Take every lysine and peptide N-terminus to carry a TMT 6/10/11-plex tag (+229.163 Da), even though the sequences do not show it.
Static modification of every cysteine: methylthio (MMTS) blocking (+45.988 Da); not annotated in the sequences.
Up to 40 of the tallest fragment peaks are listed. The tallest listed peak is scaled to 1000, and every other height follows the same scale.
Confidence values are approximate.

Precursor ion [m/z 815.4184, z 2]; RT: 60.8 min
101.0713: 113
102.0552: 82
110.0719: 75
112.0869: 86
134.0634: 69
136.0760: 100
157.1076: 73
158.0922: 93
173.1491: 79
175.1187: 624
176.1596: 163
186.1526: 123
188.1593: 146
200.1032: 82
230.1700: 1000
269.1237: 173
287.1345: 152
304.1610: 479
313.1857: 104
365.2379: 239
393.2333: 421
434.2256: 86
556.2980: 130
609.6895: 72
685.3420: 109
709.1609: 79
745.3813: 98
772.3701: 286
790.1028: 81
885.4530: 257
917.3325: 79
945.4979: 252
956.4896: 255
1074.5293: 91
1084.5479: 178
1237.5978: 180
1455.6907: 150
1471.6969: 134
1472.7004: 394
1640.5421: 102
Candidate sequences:
- YYESLAQLEER - 0.99
Molecular formula: C70[13C]4H113N16[15N]O24
Calculated monoisotopic mass: 1628.8249 Da
Mass error: -1.6 ppm
Matched intensity: 72%
Bonds covered: 9 of 10
Protein's organism: Oryctolagus cuniculus
Ions assigned:
101.0713: 113 Q immonium
102.0552: 82 E immonium
110.0719: 75 n/a
112.0869: 86 R-NH3 immonium
134.0634: 69 n/a
136.0760: 100 Y immonium
157.1076: 73 y1-H2O
158.0922: 93 y1-NH3
173.1491: 79 n/a
175.1187: 624 y1
176.1596: 163 n/a
186.1526: 123 n/a
188.1593: 146 n/a
200.1032: 82 AQ internal
230.1700: 1000 intact tag
269.1237: 173 n/a
287.1345: 152 y2-NH3
304.1610: 479 y2
313.1857: 104 LAQ internal
365.2379: 239 a1
393.2333: 421 b1
434.2256: 86 n/a
556.2980: 130 b2
609.6895: 72 n/a
685.3420: 109 b3
709.1609: 79 n/a
745.3813: 98 y6
772.3701: 286 b4
790.1028: 81 n/a
885.4530: 257 b5
917.3325: 79 n/a
945.4979: 252 y8
956.4896: 255 b6
1074.5293: 91 n/a
1084.5479: 178 b7
1237.5978: 180 y10
1455.6907: 150 n/a
1471.6969: 134 n/a
1472.7004: 394 n/a
1640.5421: 102 n/a

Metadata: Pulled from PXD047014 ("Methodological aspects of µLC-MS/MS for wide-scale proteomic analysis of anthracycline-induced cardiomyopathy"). Organism of origin: Oryctolagus cuniculus. Sample details: strain: New Zealand White; material: left ventricular myocardium; tmt channels: daunorubicin-treated and saline control, 3 animals each. The digesting enzyme was trypsin. The fragmentation method was HCD, and the measurements were made on Q Exactive.